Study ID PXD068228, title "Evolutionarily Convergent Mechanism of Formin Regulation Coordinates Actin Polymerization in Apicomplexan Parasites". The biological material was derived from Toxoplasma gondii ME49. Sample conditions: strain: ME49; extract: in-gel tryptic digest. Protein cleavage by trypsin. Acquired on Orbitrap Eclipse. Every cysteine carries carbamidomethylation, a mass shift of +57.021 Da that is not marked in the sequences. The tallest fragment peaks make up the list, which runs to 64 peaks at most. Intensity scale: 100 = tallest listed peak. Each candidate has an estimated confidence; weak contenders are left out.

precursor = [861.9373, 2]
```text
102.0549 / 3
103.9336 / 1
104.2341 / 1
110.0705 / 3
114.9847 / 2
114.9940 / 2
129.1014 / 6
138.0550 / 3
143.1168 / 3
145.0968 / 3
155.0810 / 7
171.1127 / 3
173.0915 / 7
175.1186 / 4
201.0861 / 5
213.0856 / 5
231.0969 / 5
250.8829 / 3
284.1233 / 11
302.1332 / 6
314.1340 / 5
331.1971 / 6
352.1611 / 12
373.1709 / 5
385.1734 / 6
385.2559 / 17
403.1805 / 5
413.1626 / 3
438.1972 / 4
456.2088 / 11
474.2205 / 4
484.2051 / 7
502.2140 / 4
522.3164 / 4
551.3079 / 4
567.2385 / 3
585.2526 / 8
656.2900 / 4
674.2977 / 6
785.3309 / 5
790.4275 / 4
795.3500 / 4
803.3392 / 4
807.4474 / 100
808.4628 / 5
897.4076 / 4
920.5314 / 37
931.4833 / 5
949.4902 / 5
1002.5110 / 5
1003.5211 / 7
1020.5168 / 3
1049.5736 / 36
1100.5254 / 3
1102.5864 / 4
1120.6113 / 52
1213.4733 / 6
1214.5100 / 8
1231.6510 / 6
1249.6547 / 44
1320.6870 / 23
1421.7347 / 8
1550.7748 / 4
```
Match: ATETAEAELPSTHPIR (near certain)
PTMs: none | Molecular formula: C73H119N21O27 | Monoisotopic mass: 1721.8584 Da | Error: +0.9 ppm | Explained intensity: 78% | Backbone bonds with an ion: 11 of 15 | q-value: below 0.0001 | Measured neutral mass: 1721.860 Da | Residues whose order the peaks leave open: A1-T2, P10-T12, P14-I15
Identified fragments:
```text
102.0549 / 3 "Imm-E"
103.9336 / 1 "?"
104.2341 / 1 "?"
110.0705 / 3 "Imm-H"
114.9847 / 2 "?"
114.9940 / 2 "?"
129.1014 / 6 "?"
138.0550 / 3 "?"
143.1168 / 3 "?"
145.0968 / 3 "a(2)"
155.0810 / 7 "b(2)-H2O"
171.1127 / 3 "?"
173.0915 / 7 "b(2)"
175.1186 / 4 "y(1)"
201.0861 / 5 "AE internal"
213.0856 / 5 "TE-H2O internal"
231.0969 / 5 "TE internal"
250.8829 / 3 "?"
284.1233 / 11 "b(3)-H2O"
302.1332 / 6 "b(3)"
314.1340 / 5 "?"
331.1971 / 6 "?"
352.1611 / 12 "?"
373.1709 / 5 "TAEA internal"
385.1734 / 6 "b(4)-H2O"
385.2559 / 17 "y(3)"
403.1805 / 5 "b(4)"
413.1626 / 3 "?"
438.1972 / 4 "?"
456.2088 / 11 "b(5)-H2O"
474.2205 / 4 "b(5)"
484.2051 / 7 "?"
502.2140 / 4 "?"
522.3164 / 4 "y(4)"
551.3079 / 4 "?"
567.2385 / 3 "?"
585.2526 / 8 "b(6)-H2O"
656.2900 / 4 "b(7)-H2O"
674.2977 / 6 "b(7)"
785.3309 / 5 "b(8)-H2O"
790.4275 / 4 "y(7)-NH3"
795.3500 / 4 "?"
803.3392 / 4 "b(8)"
807.4474 / 100 "y(7)"
808.4628 / 5 "?"
897.4076 / 4 "?"
920.5314 / 37 "y(8)"
931.4833 / 5 "?"
949.4902 / 5 "?"
1002.5110 / 5 "?"
1003.5211 / 7 "?"
1020.5168 / 3 "?"
1049.5736 / 36 "y(9)"
1100.5254 / 3 "?"
1102.5864 / 4 "y(10)-H2O"
1120.6113 / 52 "y(10)"
1213.4733 / 6 "?"
1214.5100 / 8 "?"
1231.6510 / 6 "y(11)-H2O"
1249.6547 / 44 "y(11)"
1320.6870 / 23 "y(12)"
1421.7347 / 8 "y(13)"
1550.7748 / 4 "y(14)"
```